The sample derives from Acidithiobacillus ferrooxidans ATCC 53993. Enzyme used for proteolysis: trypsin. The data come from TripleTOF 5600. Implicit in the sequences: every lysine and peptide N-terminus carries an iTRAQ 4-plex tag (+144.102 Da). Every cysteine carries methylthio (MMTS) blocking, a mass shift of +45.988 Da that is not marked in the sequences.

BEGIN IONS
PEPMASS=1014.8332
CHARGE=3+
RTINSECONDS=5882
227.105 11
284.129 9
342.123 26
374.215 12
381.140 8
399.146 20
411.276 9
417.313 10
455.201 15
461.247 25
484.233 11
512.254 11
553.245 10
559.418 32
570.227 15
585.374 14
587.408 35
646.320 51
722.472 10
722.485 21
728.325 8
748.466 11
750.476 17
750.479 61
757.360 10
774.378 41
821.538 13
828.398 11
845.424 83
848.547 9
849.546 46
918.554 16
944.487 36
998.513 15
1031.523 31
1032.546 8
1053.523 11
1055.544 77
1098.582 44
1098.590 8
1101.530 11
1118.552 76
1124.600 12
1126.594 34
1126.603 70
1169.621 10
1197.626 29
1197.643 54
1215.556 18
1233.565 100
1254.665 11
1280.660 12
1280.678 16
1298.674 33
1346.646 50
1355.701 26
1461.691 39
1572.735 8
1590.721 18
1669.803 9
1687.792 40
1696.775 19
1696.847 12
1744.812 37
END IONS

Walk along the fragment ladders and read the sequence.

Taking the precursor at m/z 1014.8332 with its charge of 3+, we get a neutral mass of 3041.478 Da.

We read the y series from the C-terminus, starting from water plus a proton (19.018):
y? 374.215: +355.197 = a stretch of undetermined residues
y? 461.247: +87.032 = S
y? 646.320: +185.073 = a gap (could be A + N, or G + Q, in either order)
y? 774.378: +128.058 = Q
y? 845.424: +71.046 = A
y? 944.487: +99.063 = V
y? 1031.523: +87.036 = S
y? 1118.552: +87.029 = S
y? 1233.565: +115.013 = D
y? 1346.646: +113.081 = L/I
y? 1461.691: +115.045 = D
y? 1590.721: +129.030 = E
y? 1687.792: +97.071 = P
y? 1744.812: +57.020 = G
How far from the last y ion to MH+? 1297.67 = a stretch of undetermined residues

b series (read from the N-terminus; start 1.007, a proton):
b1 417.313: +416.306 = K(+144.10) with the terminal +144.10
b3 587.408: +170.095 = a gap (could be A + V, or G + L/I, in either order)
b4 750.476: +163.068 = Y
b5 849.546: +99.070 = V
b? 1126.603: +277.057 = a gap (could be C(+45.99) + Q, in either order)
b? 1197.643: +71.040 = A
b? 1298.674: +101.031 = T
b? 1355.701: +57.027 = G

Reading, N- to C-terminus: K<gap 170.095>YV<gap 277.057>ATGPEDLDSSVAQ<gap 185.073>S<gap 355.197> (unresolved stretches are given as masses). Any L could be I.

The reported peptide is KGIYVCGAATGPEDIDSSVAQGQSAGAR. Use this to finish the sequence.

170.095: GI, 170.106 by calculation
277.057: C[Methylthio]GA, 277.055 by calculation
185.073: GQ, 185.080 by calculation
355.197: AGAR, 355.197 by calculation
The peptide's calculated mass is 3041.479 Da.

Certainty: 0.99
Annotated peaks: y4 (374.215) | y5 (461.247) | y7 (646.320) | y8 (774.378) | y9 (845.424) | y10 (944.487) | y11 (1031.523) | y12 (1118.552) | y13 (1233.565) | y14 (1346.646) | y15 (1461.691) | y16 (1590.721) | y17 (1687.792) | y18 (1744.812) | b1 (417.313) | b3 (587.408) | b4 (750.476) | b5 (849.546) | b7 (1055.544) | b8 (1126.603) | b9 (1197.643) | b10 (1298.674) | b11 (1355.701) | b14 (1696.847) | y8-NH3 (757.360) | y9-NH3 (828.398) | y12-NH3 (1101.530) | y13-H2O (1215.556) | y16-H2O (1572.735) | y17-H2O (1669.803) | b10-H2O (1280.678) | a3 (559.418) | a4 (722.485) | internal PE (227.105)